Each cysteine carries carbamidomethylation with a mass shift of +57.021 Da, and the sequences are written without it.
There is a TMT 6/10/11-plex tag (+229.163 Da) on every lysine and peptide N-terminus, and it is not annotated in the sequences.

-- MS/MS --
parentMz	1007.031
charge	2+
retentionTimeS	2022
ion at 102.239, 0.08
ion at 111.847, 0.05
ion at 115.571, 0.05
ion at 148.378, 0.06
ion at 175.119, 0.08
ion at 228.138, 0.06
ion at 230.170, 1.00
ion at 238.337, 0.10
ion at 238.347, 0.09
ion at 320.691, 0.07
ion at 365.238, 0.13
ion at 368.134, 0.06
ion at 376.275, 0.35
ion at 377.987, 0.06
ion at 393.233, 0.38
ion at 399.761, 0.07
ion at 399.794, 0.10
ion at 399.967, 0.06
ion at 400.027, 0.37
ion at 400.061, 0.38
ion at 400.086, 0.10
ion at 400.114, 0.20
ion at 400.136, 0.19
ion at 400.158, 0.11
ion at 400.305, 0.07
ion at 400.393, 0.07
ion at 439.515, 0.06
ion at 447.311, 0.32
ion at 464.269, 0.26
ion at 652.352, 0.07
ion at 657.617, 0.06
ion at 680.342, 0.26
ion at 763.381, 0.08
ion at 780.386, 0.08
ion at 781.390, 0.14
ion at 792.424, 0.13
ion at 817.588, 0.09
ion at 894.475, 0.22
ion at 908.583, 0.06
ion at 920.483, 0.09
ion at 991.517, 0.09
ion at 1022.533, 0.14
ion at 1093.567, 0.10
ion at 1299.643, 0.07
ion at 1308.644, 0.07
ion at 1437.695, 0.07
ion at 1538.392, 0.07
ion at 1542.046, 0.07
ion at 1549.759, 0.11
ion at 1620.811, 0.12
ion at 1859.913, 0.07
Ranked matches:
#1 YASETLQAQSEEAK 99%
Modified residues: only the fixed ones; Intensity explained: 56%; Protein: Pre-mRNA-splicing factor ISY1 homolog (Isy1, Q6AYB3); Protein positions: 266-279; Stretches of unproven order: S3-E4
Assignments:
376.275: y1
447.311: y2
792.424: y5
920.483: y6
991.517: y7
1549.759: y12
1620.811: y13
393.233: b1
464.269: b2
680.342: b4
781.390: b5
894.475: b6
1022.533: b7
1093.567: b8
1308.644: b10
1437.695: b11
763.381: b5-H2O
365.238: a1
230.170: cleaved tag

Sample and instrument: Species of origin: Rattus norvegicus. The proteins underwent trypsin digestion. Peptides were fragmented with HCD and the spectra were recorded on Q Exactive.